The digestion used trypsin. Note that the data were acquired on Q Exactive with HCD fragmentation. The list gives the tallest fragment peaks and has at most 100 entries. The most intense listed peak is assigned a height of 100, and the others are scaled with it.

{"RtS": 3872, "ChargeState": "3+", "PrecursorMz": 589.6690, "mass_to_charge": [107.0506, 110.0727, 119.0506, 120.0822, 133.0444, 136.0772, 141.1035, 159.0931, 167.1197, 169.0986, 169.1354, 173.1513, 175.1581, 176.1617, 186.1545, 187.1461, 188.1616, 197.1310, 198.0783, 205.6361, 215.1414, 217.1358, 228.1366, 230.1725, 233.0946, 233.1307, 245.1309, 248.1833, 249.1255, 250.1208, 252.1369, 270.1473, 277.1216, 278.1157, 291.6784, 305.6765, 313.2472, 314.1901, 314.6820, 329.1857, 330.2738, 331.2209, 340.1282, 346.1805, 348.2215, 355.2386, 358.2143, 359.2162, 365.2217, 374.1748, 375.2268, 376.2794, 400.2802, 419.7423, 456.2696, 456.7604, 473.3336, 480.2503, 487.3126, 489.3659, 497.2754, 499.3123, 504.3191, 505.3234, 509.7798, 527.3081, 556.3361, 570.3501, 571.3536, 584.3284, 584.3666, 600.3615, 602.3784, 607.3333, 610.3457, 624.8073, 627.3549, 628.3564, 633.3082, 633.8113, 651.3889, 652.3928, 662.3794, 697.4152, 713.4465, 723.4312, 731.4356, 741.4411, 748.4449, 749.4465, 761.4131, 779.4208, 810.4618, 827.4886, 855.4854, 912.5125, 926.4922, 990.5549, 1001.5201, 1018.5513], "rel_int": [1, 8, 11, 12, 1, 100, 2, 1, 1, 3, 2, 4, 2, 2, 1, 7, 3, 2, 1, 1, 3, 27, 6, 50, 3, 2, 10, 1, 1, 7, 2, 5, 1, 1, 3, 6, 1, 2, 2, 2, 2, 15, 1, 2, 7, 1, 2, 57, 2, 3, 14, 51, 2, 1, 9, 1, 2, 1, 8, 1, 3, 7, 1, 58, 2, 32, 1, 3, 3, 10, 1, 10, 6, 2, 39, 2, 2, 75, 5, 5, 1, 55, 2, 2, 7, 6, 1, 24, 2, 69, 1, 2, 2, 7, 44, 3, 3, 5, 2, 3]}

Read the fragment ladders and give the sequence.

A neutral mass of 1765.985 Da follows from the precursor at m/z 589.6690 with charge 3+.

Start at 19.018 (water plus a proton) and follow the y series from the C-terminus:
y1 376.2794: +357.2616 = K(+229.16)
y2 505.3234: +129.0440 = E
y3 652.3928: +147.0694 = F
y4 749.4465: +97.0537 = P
y5 912.5125: +163.0660 = Y
How far from the last y ion to MH+? 854.48 = a stretch of undetermined residues

b ladder, starting at 1.007 for a proton, read from the N-terminus:
b1 359.2162: +358.2089 = E with the terminal +229.16
b2 456.2696: +97.0534 = P
b3 527.3081: +71.0385 = A
b4 628.3564: +101.0483 = T
b5 741.4411: +113.0847 = L/I
b6 855.4854: +114.0443 = N
b7 1018.5513: +163.0659 = Y

The spectrum matches (+229.16)-EPATINYPFEK(+229.16), whose calculated mass is 1765.966 Da. Note that the steps do not separate L from I.

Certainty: almost certain
Marked peaks: y1 at 376.2794; y2 at 505.3234; y3 at 652.3928; y4 at 749.4465; y4^2 at 375.2268; y5 at 912.5125; y5^2 at 456.7604; b1 at 359.2162; b2 at 456.2696; b3 at 527.3081; b4 at 628.3564; b5 at 741.4411; b6 at 855.4854; b7 at 1018.5513; y2-H2O at 487.3126; y4-H2O at 731.4356; b4-H2O at 610.3457; b5-H2O at 723.4312; b7-NH3 at 1001.5201; a1 at 331.2209; a3 at 499.3123; a4 at 600.3615; a5 at 713.4465; a6 at 827.4886; a7 at 990.5549; internal PA-CO at 141.1035; internal PA at 169.0986; internal TI-CO at 187.1461; internal TI-H2O at 197.1310; internal TI at 215.1414; internal PF-CO at 217.1358; internal IN at 228.1366; internal PF at 245.1309; internal FE-CO at 249.1255; internal NY-CO at 250.1208; internal PAT-H2O at 252.1369; internal PAT at 270.1473; internal FE at 277.1216; internal NY at 278.1157; internal TIN at 329.1857; internal PFE at 374.1748; internal PATIN at 497.2754; imm. F at 120.0822; imm. Y at 136.0772; intact tag at 230.1725